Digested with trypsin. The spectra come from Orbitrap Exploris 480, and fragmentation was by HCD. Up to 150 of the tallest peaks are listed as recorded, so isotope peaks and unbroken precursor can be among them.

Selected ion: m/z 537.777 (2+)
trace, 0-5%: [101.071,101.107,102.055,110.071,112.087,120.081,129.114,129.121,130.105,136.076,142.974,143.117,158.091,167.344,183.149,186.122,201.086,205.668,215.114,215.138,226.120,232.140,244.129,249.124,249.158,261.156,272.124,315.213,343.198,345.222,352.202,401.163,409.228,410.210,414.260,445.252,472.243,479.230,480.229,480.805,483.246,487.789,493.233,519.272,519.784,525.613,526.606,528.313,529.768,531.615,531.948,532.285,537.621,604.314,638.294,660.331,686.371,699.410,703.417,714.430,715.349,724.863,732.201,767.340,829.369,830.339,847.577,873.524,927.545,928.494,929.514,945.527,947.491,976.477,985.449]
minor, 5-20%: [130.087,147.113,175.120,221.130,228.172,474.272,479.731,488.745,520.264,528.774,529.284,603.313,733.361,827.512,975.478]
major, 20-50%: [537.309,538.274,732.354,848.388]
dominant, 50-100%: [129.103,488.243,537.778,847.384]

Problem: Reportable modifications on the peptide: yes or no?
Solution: Modifications to report: none.

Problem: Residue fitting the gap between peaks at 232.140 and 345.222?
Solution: Difference 113.082, in line with leucine or isoleucine (L/I) (residue mass 113.084).

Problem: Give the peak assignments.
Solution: 175.120 y1 +R, 232.140 y2 +G, 345.222 y3 +I, 474.272 y4 +E, 603.313 y5 +E, 732.354 y6 +E, 847.384 y7 +D, 975.478 y8 +K, 488.243 y8(2+), 228.172 b2 +VK, 343.198 b3 +D, 472.243 b4 +E, 158.091 y1-17, 215.114 y2-17, 829.369 y7-18, 479.731 y8-17(2+), 528.774 precursor-18(2+), 537.778 precursor(2+), 244.129 int KD, 101.107 imm(K), 102.055 imm(E), 112.087 imm(R-17), 129.114 imm(R), 480.229 y8-17(2+) isotope, 488.745 y8(2+) isotope, 604.314 y5 isotope, 733.361 y6 isotope, 848.388 y7 isotope, 976.477 y8 isotope

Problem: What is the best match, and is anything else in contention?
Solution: VKDEEEIGR
P(correct): 99%

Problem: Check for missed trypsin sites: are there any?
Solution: missed=1; after K2.

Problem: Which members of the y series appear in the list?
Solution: y1, y2, y3, y4, y5, y6, y7 and y8.

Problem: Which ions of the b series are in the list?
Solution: b2, b3 and b4.

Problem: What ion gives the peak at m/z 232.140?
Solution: Ion y2 is the peak at m/z 232.140: the last 2 residues (GR), charge 1+.